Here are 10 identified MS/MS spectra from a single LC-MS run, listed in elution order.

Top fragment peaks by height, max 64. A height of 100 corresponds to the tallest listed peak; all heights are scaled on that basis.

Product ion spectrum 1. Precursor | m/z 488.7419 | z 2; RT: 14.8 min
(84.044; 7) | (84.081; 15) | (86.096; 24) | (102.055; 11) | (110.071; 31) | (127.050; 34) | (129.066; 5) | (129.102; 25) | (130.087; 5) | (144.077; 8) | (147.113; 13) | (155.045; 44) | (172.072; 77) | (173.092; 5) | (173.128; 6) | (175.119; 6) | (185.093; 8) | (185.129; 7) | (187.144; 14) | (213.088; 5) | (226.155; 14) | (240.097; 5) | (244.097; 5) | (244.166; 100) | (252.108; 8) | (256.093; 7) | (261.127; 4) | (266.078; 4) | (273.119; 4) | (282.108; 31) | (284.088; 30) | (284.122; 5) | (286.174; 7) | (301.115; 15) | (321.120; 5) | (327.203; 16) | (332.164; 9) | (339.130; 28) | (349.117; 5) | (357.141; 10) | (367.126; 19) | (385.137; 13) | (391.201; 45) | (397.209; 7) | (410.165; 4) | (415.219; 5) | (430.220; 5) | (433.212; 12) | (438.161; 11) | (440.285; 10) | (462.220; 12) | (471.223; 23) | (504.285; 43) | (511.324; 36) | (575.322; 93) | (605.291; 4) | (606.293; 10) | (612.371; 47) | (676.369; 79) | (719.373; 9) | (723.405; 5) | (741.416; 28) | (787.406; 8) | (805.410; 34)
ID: GNETALM[+15.9949]PK - near certain, 99%
Error: -0.3 ppm
Matched intensity: 73%
Cleavages seen: 7 of 8
Precursor neutral mass: 975.469 Da
Peak identities:
(84.044; 7) = immonium E-H2O | (84.081; 15) = immonium K-NH3 | (86.096; 24) = immonium L/I | (102.055; 11) = immonium E | (110.071; 31) = unknown | (127.050; 34) = unknown | (129.066; 5) = unknown | (129.102; 25) = y1-H2O | (130.087; 5) = y1-NH3 | (144.077; 8) = a2 | (147.113; 13) = y1 | (155.045; 44) = b2-NH3 | (172.072; 77) = b2 | (173.092; 5) = internal-TA | (173.128; 6) = unknown | (175.119; 6) = unknown | (185.093; 8) = unknown | (185.129; 7) = internal-AL | (187.144; 14) = unknown | (213.088; 5) = unknown | (226.155; 14) = y2-H2O | (240.097; 5) = unknown | (244.097; 5) = unknown | (244.166; 100) = y2 | (252.108; 8) = unknown | (256.093; 7) = unknown | (261.127; 4) = internal-LM[+15.9949] | (266.078; 4) = unknown | (273.119; 4) = a3 | (282.108; 31) = unknown | (284.088; 30) = b3-NH3 | (284.122; 5) = unknown | (286.174; 7) = internal-TAL | (301.115; 15) = b3 | (321.120; 5) = unknown | (327.203; 16) = y3-CH4SO | (332.164; 9) = internal-ALM[+15.9949] | (339.130; 28) = unknown | (349.117; 5) = unknown | (357.141; 10) = unknown | (367.126; 19) = unknown | (385.137; 13) = b4-NH3 | (391.201; 45) = y3 | (397.209; 7) = unknown | (410.165; 4) = unknown | (415.219; 5) = internal-ETAL | (430.220; 5) = unknown | (433.212; 12) = internal-TALM[+15.9949] | (438.161; 11) = unknown | (440.285; 10) = y4-CH4SO | (462.220; 12) = unknown | (471.223; 23) = unknown | (504.285; 43) = y4 | (511.324; 36) = y5-CH4SO | (575.322; 93) = y5 | (605.291; 4) = unknown | (606.293; 10) = unknown | (612.371; 47) = y6-CH4SO | (676.369; 79) = y6 | (719.373; 9) = unknown | (723.405; 5) = unknown | (741.416; 28) = y7-CH4SO | (787.406; 8) = y7-H2O | (805.410; 34) = y7

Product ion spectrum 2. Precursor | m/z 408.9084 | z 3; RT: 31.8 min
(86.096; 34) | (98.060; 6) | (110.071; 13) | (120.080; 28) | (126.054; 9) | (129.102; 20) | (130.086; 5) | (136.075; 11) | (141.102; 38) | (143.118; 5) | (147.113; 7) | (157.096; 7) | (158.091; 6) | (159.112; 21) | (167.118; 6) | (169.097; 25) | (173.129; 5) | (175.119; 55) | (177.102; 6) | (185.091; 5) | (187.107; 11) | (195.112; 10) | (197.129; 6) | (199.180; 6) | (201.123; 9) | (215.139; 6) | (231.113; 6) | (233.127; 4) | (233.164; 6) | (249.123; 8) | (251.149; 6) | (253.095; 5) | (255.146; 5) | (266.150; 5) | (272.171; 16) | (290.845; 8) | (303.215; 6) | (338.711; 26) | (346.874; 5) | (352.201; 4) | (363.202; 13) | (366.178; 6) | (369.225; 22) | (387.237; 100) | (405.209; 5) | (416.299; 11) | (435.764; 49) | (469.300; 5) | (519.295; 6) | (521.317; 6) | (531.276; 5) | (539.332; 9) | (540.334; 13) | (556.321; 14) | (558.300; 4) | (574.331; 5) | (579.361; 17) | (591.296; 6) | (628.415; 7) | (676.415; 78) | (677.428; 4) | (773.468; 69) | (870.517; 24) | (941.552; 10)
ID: VSPAPPPYLKR - near certain, 99%
Error: +0.6 ppm
Matched intensity: 63%
Cleavages seen: 9 of 10
Precursor neutral mass: 1223.703 Da
Peak identities:
(86.096; 34) = immonium L/I | (98.060; 6) = unknown | (110.071; 13) = unknown | (120.080; 28) = unknown | (126.054; 9) = unknown | (129.102; 20) = unknown | (130.086; 5) = unknown | (136.075; 11) = immonium Y | (141.102; 38) = unknown | (143.118; 5) = unknown | (147.113; 7) = unknown | (157.096; 7) = internal-SP-CO | (158.091; 6) = y1-NH3 | (159.112; 21) = a2 | (167.118; 6) = internal-PP-CO | (169.097; 25) = b2-H2O | (173.129; 5) = unknown | (175.119; 55) = y1 | (177.102; 6) = unknown | (185.091; 5) = internal-SP | (187.107; 11) = b2 | (195.112; 10) = internal-PP | (197.129; 6) = unknown | (199.180; 6) = unknown | (201.123; 9) = unknown | (215.139; 6) = unknown | (231.113; 6) = unknown | (233.127; 4) = unknown | (233.164; 6) = unknown | (249.123; 8) = unknown | (251.149; 6) = unknown | (253.095; 5) = unknown | (255.146; 5) = unknown | (266.150; 5) = b3-H2O | (272.171; 16) = unknown | (290.845; 8) = unknown | (303.215; 6) = y2 | (338.711; 26) = y5++ | (346.874; 5) = y9+++ | (352.201; 4) = unknown | (363.202; 13) = internal-PAPP | (366.178; 6) = unknown | (369.225; 22) = unknown | (387.237; 100) = y6++ | (405.209; 5) = unknown | (416.299; 11) = y3 | (435.764; 49) = y7++ | (469.300; 5) = unknown | (519.295; 6) = unknown | (521.317; 6) = unknown | (531.276; 5) = unknown | (539.332; 9) = unknown | (540.334; 13) = unknown | (556.321; 14) = unknown | (558.300; 4) = unknown | (574.331; 5) = unknown | (579.361; 17) = y4 | (591.296; 6) = unknown | (628.415; 7) = unknown | (676.415; 78) = y5 | (677.428; 4) = unknown | (773.468; 69) = y6 | (870.517; 24) = y7 | (941.552; 10) = y8

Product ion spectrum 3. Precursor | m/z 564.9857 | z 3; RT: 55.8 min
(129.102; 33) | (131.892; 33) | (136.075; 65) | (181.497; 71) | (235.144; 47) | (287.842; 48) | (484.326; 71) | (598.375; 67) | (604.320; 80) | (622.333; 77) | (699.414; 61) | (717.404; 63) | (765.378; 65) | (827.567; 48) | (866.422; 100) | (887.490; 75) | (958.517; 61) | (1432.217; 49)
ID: AHAVGVSLASTTNPVLR - very likely, 90%
Error: +2.0 ppm
Matched intensity: 50%
Cleavages seen: 6 of 16
Precursor neutral mass: 1691.935 Da
Peak identities:
(129.102; 33) = unknown | (131.892; 33) = unknown | (136.075; 65) = unknown | (181.497; 71) = unknown | (235.144; 47) = unknown | (287.842; 48) = unknown | (484.326; 71) = y4 | (598.375; 67) = y5 | (604.320; 80) = b7-H2O | (622.333; 77) = b7 | (699.414; 61) = y6 | (717.404; 63) = b8-H2O | (765.378; 65) = unknown | (827.567; 48) = unknown | (866.422; 100) = unknown | (887.490; 75) = y8 | (958.517; 61) = y9 | (1432.217; 49) = unknown

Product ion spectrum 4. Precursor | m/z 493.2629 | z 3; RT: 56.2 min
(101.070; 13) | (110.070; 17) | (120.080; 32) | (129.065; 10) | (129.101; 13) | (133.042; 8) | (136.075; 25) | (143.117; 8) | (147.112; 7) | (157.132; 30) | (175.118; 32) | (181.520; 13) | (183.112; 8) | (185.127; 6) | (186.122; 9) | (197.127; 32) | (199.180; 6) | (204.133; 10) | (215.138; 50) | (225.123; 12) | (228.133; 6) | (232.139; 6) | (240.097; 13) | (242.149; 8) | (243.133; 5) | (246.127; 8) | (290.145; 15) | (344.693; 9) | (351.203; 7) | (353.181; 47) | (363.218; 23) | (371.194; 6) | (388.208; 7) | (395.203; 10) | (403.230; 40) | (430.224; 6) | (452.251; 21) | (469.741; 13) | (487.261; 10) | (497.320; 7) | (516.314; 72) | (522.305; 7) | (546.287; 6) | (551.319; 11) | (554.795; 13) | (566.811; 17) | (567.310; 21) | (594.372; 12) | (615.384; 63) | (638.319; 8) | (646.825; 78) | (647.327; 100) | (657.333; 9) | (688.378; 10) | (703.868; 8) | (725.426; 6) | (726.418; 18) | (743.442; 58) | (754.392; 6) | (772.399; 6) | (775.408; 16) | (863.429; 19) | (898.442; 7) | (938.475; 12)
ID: QQLGLYSHVTFGK - near certain, 99%
Error: -3.8 ppm
Matched intensity: 28%
Cleavages seen: 9 of 12
Precursor neutral mass: 1476.767 Da
Peak identities:
(101.070; 13) = a1 | (110.070; 17) = immonium H | (120.080; 32) = immonium F | (129.065; 10) = unknown | (129.101; 13) = y1-H2O | (133.042; 8) = unknown | (136.075; 25) = immonium Y | (143.117; 8) = unknown | (147.112; 7) = y1 | (157.132; 30) = unknown | (175.118; 32) = unknown | (181.520; 13) = unknown | (183.112; 8) = unknown | (185.127; 6) = unknown | (186.122; 9) = y2-H2O | (197.127; 32) = unknown | (199.180; 6) = unknown | (204.133; 10) = y2 | (215.138; 50) = unknown | (225.123; 12) = unknown | (228.133; 6) = unknown | (232.139; 6) = unknown | (240.097; 13) = b2-NH3 | (242.149; 8) = unknown | (243.133; 5) = unknown | (246.127; 8) = unknown | (290.145; 15) = unknown | (344.693; 9) = y6++ | (351.203; 7) = y3 | (353.181; 47) = b3-NH3 | (363.218; 23) = unknown | (371.194; 6) = unknown | (388.208; 7) = y7++ | (395.203; 10) = unknown | (403.230; 40) = unknown | (430.224; 6) = unknown | (452.251; 21) = y4 | (469.741; 13) = y8++ | (487.261; 10) = p-H2O+++ | (497.320; 7) = unknown | (516.314; 72) = unknown | (522.305; 7) = b5-H2O | (546.287; 6) = unknown | (551.319; 11) = y5 | (554.795; 13) = y10++ | (566.811; 17) = unknown | (567.310; 21) = unknown | (594.372; 12) = unknown | (615.384; 63) = unknown | (638.319; 8) = unknown | (646.825; 78) = unknown | (647.327; 100) = unknown | (657.333; 9) = b12-H2O++ | (688.378; 10) = y6 | (703.868; 8) = unknown | (725.426; 6) = unknown | (726.418; 18) = unknown | (743.442; 58) = unknown | (754.392; 6) = unknown | (772.399; 6) = b7-H2O | (775.408; 16) = y7 | (863.429; 19) = unknown | (898.442; 7) = unknown | (938.475; 12) = y8

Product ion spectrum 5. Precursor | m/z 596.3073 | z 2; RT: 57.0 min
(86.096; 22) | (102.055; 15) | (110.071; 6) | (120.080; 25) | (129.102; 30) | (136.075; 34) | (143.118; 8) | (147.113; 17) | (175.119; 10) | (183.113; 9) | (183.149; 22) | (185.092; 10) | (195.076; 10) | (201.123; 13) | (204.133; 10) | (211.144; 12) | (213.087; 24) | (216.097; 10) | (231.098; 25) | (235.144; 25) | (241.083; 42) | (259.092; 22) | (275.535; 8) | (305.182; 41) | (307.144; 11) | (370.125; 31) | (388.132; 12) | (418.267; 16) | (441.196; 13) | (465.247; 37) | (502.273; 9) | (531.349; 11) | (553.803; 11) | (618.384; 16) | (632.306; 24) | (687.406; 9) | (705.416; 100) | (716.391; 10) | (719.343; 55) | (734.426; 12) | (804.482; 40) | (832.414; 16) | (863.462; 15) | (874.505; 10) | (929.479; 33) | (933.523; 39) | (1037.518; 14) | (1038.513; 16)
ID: EEEVSSLLTGK - near certain, 99%
Error: -2.5 ppm
Matched intensity: 52%
Cleavages seen: 9 of 10
Precursor neutral mass: 1190.600 Da
Peak identities:
(86.096; 22) = immonium L/I | (102.055; 15) = a1 | (110.071; 6) = unknown | (120.080; 25) = unknown | (129.102; 30) = y1-H2O | (136.075; 34) = unknown | (143.118; 8) = unknown | (147.113; 17) = y1 | (175.119; 10) = unknown | (183.113; 9) = internal-SL-H2O | (183.149; 22) = unknown | (185.092; 10) = unknown | (195.076; 10) = unknown | (201.123; 13) = internal-SL | (204.133; 10) = y2 | (211.144; 12) = unknown | (213.087; 24) = unknown | (216.097; 10) = unknown | (231.098; 25) = a2 | (235.144; 25) = unknown | (241.083; 42) = b2-H2O | (259.092; 22) = b2 | (275.535; 8) = unknown | (305.182; 41) = y3 | (307.144; 11) = unknown | (370.125; 31) = b3-H2O | (388.132; 12) = b3 | (418.267; 16) = y4 | (441.196; 13) = unknown | (465.247; 37) = unknown | (502.273; 9) = unknown | (531.349; 11) = y5 | (553.803; 11) = unknown | (618.384; 16) = y6 | (632.306; 24) = unknown | (687.406; 9) = y7-H2O | (705.416; 100) = y7 | (716.391; 10) = unknown | (719.343; 55) = unknown | (734.426; 12) = unknown | (804.482; 40) = y8 | (832.414; 16) = unknown | (863.462; 15) = unknown | (874.505; 10) = unknown | (929.479; 33) = unknown | (933.523; 39) = y9 | (1037.518; 14) = unknown | (1038.513; 16) = unknown

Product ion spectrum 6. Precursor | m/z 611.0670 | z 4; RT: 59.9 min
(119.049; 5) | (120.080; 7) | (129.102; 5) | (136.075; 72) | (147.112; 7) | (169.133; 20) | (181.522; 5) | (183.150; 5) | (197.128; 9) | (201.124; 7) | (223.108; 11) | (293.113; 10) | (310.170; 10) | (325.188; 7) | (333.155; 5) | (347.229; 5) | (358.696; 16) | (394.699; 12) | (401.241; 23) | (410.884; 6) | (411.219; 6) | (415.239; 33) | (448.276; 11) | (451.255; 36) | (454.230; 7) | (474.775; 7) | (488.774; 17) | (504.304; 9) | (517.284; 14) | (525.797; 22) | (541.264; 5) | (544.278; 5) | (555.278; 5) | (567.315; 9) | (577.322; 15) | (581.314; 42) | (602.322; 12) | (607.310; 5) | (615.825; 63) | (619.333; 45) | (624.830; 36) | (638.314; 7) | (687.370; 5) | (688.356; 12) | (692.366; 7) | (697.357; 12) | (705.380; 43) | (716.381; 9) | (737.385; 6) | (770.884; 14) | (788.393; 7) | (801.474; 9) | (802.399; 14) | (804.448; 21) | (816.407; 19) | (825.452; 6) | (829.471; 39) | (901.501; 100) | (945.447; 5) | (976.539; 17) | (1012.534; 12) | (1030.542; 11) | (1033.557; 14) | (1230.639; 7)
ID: RPIHDPIFGQSYEPVQETTVK - near certain, 99%
Error: +0.1 ppm
Matched intensity: 80%
Cleavages seen: 16 of 20
Precursor neutral mass: 2440.239 Da
Peak identities:
(119.049; 5) = unknown | (120.080; 7) = immonium F | (129.102; 5) = y1-H2O | (136.075; 72) = immonium Y | (147.112; 7) = y1 | (169.133; 20) = internal-PV-CO | (181.522; 5) = unknown | (183.150; 5) = unknown | (197.128; 9) = internal-PV | (201.124; 7) = internal-TV | (223.108; 11) = unknown | (293.113; 10) = internal-YE | (310.170; 10) = b5++ | (325.188; 7) = internal-PVQ | (333.155; 5) = internal-FGQ | (347.229; 5) = y3 | (358.696; 16) = b6++ | (394.699; 12) = unknown | (401.241; 23) = unknown | (410.884; 6) = unknown | (411.219; 6) = unknown | (415.239; 33) = b7++ | (448.276; 11) = y4 | (451.255; 36) = y8++ | (454.230; 7) = internal-EPVQ | (474.775; 7) = unknown | (488.774; 17) = b8++ | (504.304; 9) = b4 | (517.284; 14) = b9++ | (525.797; 22) = unknown | (541.264; 5) = unknown | (544.278; 5) = unknown | (555.278; 5) = internal-PVQET | (567.315; 9) = unknown | (577.322; 15) = y5 | (581.314; 42) = b10++ | (602.322; 12) = unknown | (607.310; 5) = unknown | (615.825; 63) = b11-H2O++ | (619.333; 45) = b5 | (624.830; 36) = b11++ | (638.314; 7) = unknown | (687.370; 5) = y6-H2O | (688.356; 12) = y6-NH3 | (692.366; 7) = unknown | (697.357; 12) = b12-H2O++ | (705.380; 43) = y6 | (716.381; 9) = b6 | (737.385; 6) = unknown | (770.884; 14) = b13++ | (788.393; 7) = unknown | (801.474; 9) = a7 | (802.399; 14) = unknown | (804.448; 21) = y7 | (816.407; 19) = unknown | (825.452; 6) = unknown | (829.471; 39) = b7 | (901.501; 100) = y8 | (945.447; 5) = unknown | (976.539; 17) = b8 | (1012.534; 12) = y9-H2O | (1030.542; 11) = y9 | (1033.557; 14) = b9 | (1230.639; 7) = b11-H2O

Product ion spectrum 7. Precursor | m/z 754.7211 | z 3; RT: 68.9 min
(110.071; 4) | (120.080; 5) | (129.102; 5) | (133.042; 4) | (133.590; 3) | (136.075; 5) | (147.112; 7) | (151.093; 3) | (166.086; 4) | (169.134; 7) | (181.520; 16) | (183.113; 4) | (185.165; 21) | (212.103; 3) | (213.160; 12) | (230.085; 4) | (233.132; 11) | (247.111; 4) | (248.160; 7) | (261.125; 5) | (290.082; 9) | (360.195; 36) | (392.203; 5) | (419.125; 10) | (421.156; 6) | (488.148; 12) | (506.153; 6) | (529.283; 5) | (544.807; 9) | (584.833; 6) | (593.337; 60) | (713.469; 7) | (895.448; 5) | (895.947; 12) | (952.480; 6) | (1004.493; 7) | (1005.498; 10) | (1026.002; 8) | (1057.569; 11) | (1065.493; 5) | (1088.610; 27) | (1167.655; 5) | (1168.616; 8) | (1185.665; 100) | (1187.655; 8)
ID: IVM[+15.9949]IC[+57.0215]EESVPPYDRPVLTK - very likely, 90%
Error: -0.9 ppm
Matched intensity: 70%
Cleavages seen: 8 of 18
Precursor neutral mass: 2261.141 Da
Peak identities:
(110.071; 4) = unknown | (120.080; 5) = unknown | (129.102; 5) = y1-H2O | (133.042; 4) = immonium C(cam) | (133.590; 3) = unknown | (136.075; 5) = immonium Y | (147.112; 7) = y1 | (151.093; 3) = unknown | (166.086; 4) = unknown | (169.134; 7) = unknown | (181.520; 16) = unknown | (183.113; 4) = unknown | (185.165; 21) = a2 | (212.103; 3) = unknown | (213.160; 12) = b2 | (230.085; 4) = unknown | (233.132; 11) = internal-M[+15.9949]I-CO | (247.111; 4) = internal-VM[+15.9949] | (248.160; 7) = y2 | (261.125; 5) = internal-M[+15.9949]I | (290.082; 9) = internal-C[+57.0215]E | (360.195; 36) = b3 | (392.203; 5) = unknown | (419.125; 10) = internal-C[+57.0215]EE | (421.156; 6) = internal-M[+15.9949]IC[+57.0215] | (488.148; 12) = unknown | (506.153; 6) = internal-C[+57.0215]EES | (529.283; 5) = unknown | (544.807; 9) = y9++ | (584.833; 6) = unknown | (593.337; 60) = y10++ | (713.469; 7) = y6 | (895.448; 5) = y15++ | (895.947; 12) = unknown | (952.480; 6) = unknown | (1004.493; 7) = unknown | (1005.498; 10) = unknown | (1026.002; 8) = unknown | (1057.569; 11) = unknown | (1065.493; 5) = unknown | (1088.610; 27) = y9 | (1167.655; 5) = y10-H2O | (1168.616; 8) = unknown | (1185.665; 100) = y10 | (1187.655; 8) = unknown

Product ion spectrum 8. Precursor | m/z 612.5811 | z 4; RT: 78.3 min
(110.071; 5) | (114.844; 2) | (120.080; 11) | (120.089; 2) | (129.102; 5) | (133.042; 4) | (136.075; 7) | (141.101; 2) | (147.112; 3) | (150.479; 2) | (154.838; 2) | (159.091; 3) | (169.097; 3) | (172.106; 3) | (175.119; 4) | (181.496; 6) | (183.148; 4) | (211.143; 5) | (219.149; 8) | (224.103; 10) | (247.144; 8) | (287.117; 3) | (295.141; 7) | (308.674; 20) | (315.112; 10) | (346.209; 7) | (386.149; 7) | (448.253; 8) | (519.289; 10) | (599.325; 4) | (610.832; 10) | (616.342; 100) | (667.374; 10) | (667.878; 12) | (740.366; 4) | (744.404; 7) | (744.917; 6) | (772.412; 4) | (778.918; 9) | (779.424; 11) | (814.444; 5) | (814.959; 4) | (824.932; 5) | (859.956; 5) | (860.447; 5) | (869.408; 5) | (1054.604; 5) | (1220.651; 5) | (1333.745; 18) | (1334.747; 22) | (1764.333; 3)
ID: VFVLGPSHHVFLPGC[+57.0215]ALPASSVR - very likely, 90%
Error: +0.4 ppm
Matched intensity: 71%
Cleavages seen: 10 of 22
Precursor neutral mass: 2446.295 Da
Peak identities:
(110.071; 5) = immonium H | (114.844; 2) = unknown | (120.080; 11) = immonium F | (120.089; 2) = unknown | (129.102; 5) = unknown | (133.042; 4) = immonium C(cam) | (136.075; 7) = unknown | (141.101; 2) = internal-PA-CO | (147.112; 3) = unknown | (150.479; 2) = unknown | (154.838; 2) = unknown | (159.091; 3) = unknown | (169.097; 3) = internal-PA | (172.106; 3) = y3-H2O++ | (175.119; 4) = y1 | (181.496; 6) = unknown | (183.148; 4) = internal-LP-CO | (211.143; 5) = internal-LP | (219.149; 8) = a2 | (224.103; 10) = unknown | (247.144; 8) = b2 | (287.117; 3) = unknown | (295.141; 7) = unknown | (308.674; 20) = y6++ | (315.112; 10) = internal-PGC[+57.0215] | (346.209; 7) = b3 | (386.149; 7) = internal-PGC[+57.0215]A | (448.253; 8) = y4 | (519.289; 10) = y5 | (599.325; 4) = unknown | (610.832; 10) = b11++ | (616.342; 100) = y6 | (667.374; 10) = b12++ | (667.878; 12) = b12++ M+1 | (740.366; 4) = unknown | (744.404; 7) = b14++ | (744.917; 6) = unknown | (772.412; 4) = unknown | (778.918; 9) = unknown | (779.424; 11) = unknown | (814.444; 5) = unknown | (814.959; 4) = unknown | (824.932; 5) = unknown | (859.956; 5) = b16++ | (860.447; 5) = unknown | (869.408; 5) = unknown | (1054.604; 5) = unknown | (1220.651; 5) = b11 | (1333.745; 18) = b12 | (1334.747; 22) = b12 M+1 | (1764.333; 3) = unknown

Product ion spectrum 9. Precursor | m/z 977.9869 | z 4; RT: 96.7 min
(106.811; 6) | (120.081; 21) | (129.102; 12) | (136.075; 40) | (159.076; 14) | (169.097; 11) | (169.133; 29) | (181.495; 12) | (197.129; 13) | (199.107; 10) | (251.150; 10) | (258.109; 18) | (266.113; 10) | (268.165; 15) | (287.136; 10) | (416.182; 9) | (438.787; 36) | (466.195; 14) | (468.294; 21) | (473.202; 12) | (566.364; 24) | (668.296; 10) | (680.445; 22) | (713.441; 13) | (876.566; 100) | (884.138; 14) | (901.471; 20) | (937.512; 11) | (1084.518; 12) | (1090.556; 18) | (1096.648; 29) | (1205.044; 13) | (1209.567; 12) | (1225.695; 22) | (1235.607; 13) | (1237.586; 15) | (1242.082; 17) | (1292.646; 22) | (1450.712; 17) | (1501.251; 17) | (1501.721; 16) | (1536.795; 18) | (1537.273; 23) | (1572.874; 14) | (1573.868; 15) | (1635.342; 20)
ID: SAQEGPAPVATGFLINEEREDEEDVEGYPVIVHLAK - very likely, 90%
Error: +1.8 ppm
Matched intensity: 60%
Cleavages seen: 12 of 35
Precursor neutral mass: 3907.918 Da
Peak identities:
(106.811; 6) = unknown | (120.081; 21) = immonium F | (129.102; 12) = y1-H2O | (136.075; 40) = immonium Y | (159.076; 14) = b2 | (169.097; 11) = internal-PA | (169.133; 29) = internal-PV-CO | (181.495; 12) = unknown | (197.129; 13) = internal-PV | (199.107; 10) = unknown | (251.150; 10) = internal-HL | (258.109; 18) = internal-QE | (266.113; 10) = unknown | (268.165; 15) = internal-APV | (287.136; 10) = b3 | (416.182; 9) = b4 | (438.787; 36) = y8++ | (466.195; 14) = unknown | (468.294; 21) = y4 | (473.202; 12) = b5 | (566.364; 24) = unknown | (668.296; 10) = unknown | (680.445; 22) = y6 | (713.441; 13) = unknown | (876.566; 100) = y8 | (884.138; 14) = unknown | (901.471; 20) = unknown | (937.512; 11) = unknown | (1084.518; 12) = unknown | (1090.556; 18) = unknown | (1096.648; 29) = y10 | (1205.044; 13) = unknown | (1209.567; 12) = unknown | (1225.695; 22) = y11 | (1235.607; 13) = y21++ | (1237.586; 15) = unknown | (1242.082; 17) = unknown | (1292.646; 22) = unknown | (1450.712; 17) = y25++ | (1501.251; 17) = y26++ | (1501.721; 16) = unknown | (1536.795; 18) = b16-NH3 | (1537.273; 23) = unknown | (1572.874; 14) = unknown | (1573.868; 15) = unknown | (1635.342; 20) = unknown

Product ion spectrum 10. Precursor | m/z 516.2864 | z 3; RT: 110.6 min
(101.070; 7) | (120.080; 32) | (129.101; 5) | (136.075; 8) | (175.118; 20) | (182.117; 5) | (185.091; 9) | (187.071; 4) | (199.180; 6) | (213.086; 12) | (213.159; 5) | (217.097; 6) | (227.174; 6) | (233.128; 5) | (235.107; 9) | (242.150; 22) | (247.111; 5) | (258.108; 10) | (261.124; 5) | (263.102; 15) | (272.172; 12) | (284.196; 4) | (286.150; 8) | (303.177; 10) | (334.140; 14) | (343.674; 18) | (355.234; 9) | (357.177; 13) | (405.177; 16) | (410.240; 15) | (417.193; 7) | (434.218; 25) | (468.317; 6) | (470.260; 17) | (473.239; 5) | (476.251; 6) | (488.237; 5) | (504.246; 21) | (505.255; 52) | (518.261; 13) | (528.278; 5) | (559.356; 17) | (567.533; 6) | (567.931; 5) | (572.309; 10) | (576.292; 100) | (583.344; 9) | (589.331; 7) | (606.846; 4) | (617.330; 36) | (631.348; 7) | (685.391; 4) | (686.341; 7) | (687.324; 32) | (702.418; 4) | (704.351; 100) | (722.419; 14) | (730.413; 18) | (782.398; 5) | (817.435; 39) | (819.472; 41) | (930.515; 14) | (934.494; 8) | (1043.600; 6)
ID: FDAAVLLLQAAMQR - near certain, 99%
Error: +2.3 ppm
Matched intensity: 70%
Cleavages seen: 12 of 13
Precursor neutral mass: 1545.837 Da
Peak identities:
(101.070; 7) = immonium Q | (120.080; 32) = immonium F | (129.101; 5) = unknown | (136.075; 8) = unknown | (175.118; 20) = y1 | (182.117; 5) = unknown | (185.091; 9) = unknown | (187.071; 4) = internal-DA | (199.180; 6) = internal-LL-CO | (213.086; 12) = unknown | (213.159; 5) = internal-VL | (217.097; 6) = unknown | (227.174; 6) = internal-LL | (233.128; 5) = unknown | (235.107; 9) = a2 | (242.150; 22) = internal-LQ | (247.111; 5) = unknown | (258.108; 10) = internal-DAA | (261.124; 5) = unknown | (263.102; 15) = b2 | (272.172; 12) = unknown | (284.196; 4) = internal-AVL | (286.150; 8) = y2-NH3 | (303.177; 10) = y2 | (334.140; 14) = b3 | (343.674; 18) = unknown | (355.234; 9) = internal-LLQ | (357.177; 13) = internal-DAAV | (405.177; 16) = b4 | (410.240; 15) = unknown | (417.193; 7) = y3-NH3 | (434.218; 25) = y3 | (468.317; 6) = internal-LLLQ | (470.260; 17) = unknown | (473.239; 5) = unknown | (476.251; 6) = a5 | (488.237; 5) = unknown | (504.246; 21) = b5 | (505.255; 52) = y4 | (518.261; 13) = unknown | (528.278; 5) = unknown | (559.356; 17) = unknown | (567.533; 6) = unknown | (567.931; 5) = unknown | (572.309; 10) = unknown | (576.292; 100) = y5 | (583.344; 9) = unknown | (589.331; 7) = a6 | (606.846; 4) = unknown | (617.330; 36) = b6 | (631.348; 7) = unknown | (685.391; 4) = unknown | (686.341; 7) = unknown | (687.324; 32) = y6-NH3 | (702.418; 4) = a7 | (704.351; 100) = y6 | (722.419; 14) = unknown | (730.413; 18) = b7 | (782.398; 5) = unknown | (817.435; 39) = y7 | (819.472; 41) = unknown | (930.515; 14) = y8 | (934.494; 8) = unknown | (1043.600; 6) = y9

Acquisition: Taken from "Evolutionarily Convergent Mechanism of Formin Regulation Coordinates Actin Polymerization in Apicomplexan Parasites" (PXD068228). This one is from Toxoplasma gondii ME49. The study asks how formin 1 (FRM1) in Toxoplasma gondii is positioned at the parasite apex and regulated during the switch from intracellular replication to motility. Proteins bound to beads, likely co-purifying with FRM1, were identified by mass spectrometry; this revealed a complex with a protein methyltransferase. The sample: strain: ME49; extract: in-gel tryptic digest. Proteolysis: trypsin. Source instrument: Orbitrap Eclipse.